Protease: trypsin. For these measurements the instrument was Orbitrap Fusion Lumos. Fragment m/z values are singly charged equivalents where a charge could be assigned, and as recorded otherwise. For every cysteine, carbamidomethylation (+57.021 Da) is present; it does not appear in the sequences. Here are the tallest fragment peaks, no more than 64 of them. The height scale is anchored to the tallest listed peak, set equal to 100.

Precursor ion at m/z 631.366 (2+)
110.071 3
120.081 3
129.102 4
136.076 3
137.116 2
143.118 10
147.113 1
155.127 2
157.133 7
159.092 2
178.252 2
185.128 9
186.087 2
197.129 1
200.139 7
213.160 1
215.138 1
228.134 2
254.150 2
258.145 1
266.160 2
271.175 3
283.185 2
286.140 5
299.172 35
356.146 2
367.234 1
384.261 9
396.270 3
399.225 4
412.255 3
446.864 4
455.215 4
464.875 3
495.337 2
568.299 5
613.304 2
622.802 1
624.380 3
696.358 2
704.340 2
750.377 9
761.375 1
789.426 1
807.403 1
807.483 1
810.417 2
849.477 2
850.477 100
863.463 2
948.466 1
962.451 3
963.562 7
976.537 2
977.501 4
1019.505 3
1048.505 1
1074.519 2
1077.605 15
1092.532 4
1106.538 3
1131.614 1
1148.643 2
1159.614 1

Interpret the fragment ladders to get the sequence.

Given a precursor m/z of 631.366 and a charge of 2+, the neutral mass equals 1260.717 Da.

y ions, from the C-terminus, starting at water plus a proton (19.018):
y1 155.127: +136.109 = K(+8.01)
y2 283.185: +128.058 = Q
y3 396.270: +113.085 = L/I
y4 495.337: +99.067 = V
y5 624.380: +129.043 = E
y7 850.477: +226.097 = a gap that could be E + P
y8 963.562: +113.085 = L/I
y9 1077.605: +114.043 = N
y10 1148.643: +71.038 = A
From the last y ion to the intact peptide (MH+): 113.08 = L/I

b ions in order from the N-terminus, measured from a proton (1.007):
b2 185.128: +184.121 = a gap that could be A + L/I
b3 299.172: +114.044 = N
b4 412.255: +113.083 = L/I

What the steps support is LANL(226.097 Da)EVLQK(+8); they leave the rest open. L is written for L/I.

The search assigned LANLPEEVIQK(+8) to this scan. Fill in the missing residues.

- PE: calculated 226.095, observed 226.097
Its calculated mass is 1260.717 Da, and the precursor gives 1260.717.

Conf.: high
Interpreted peaks:
* 137.116 = y1-H2O
* 155.127 = y1
* 157.133 = a2
* 185.128 = b2
* 186.087 = int. AN
* 200.139 = int. NL-CO
* 213.160 = int. VI
* 228.134 = int. NL
* 266.160 = y2-NH3
* 271.175 = a3
* 283.185 = y2
* 299.172 = b3
* 356.146 = int. PEE
* 384.261 = a4
* 396.270 = y3
* 412.255 = b4
* 455.215 = int. PEEV
* 495.337 = y4
* 568.299 = int. PEEVI
* 624.380 = y5
* 696.358 = int. PEEVIQ
* 850.477 = y7
* 963.562 = y8
* 1077.605 = y9
* 1131.614 = y10-NH3
* 1148.643 = y10